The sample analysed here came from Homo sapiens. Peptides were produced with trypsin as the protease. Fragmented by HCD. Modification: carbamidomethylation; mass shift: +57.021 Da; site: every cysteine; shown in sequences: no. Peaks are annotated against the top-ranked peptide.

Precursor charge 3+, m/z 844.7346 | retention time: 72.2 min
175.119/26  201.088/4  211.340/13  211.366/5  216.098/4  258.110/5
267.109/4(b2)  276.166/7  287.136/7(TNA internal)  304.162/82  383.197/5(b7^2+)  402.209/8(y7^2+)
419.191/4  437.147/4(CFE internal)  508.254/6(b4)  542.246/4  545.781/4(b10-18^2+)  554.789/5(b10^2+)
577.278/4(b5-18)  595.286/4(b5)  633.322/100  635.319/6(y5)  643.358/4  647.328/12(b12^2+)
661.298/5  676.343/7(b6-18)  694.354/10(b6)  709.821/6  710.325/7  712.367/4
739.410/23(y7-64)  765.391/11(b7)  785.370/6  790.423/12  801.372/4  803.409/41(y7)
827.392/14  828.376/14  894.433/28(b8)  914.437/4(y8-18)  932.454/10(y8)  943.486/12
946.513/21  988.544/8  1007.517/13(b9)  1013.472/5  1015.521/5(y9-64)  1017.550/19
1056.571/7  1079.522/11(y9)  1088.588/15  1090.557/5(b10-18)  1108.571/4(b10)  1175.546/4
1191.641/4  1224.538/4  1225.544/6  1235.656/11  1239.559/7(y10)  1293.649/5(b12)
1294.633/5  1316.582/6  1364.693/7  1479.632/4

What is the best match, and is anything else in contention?
  HEQLSVAEITNACFEPANQM(+15.99)VK (confidence 99%)

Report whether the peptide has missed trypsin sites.
There are none.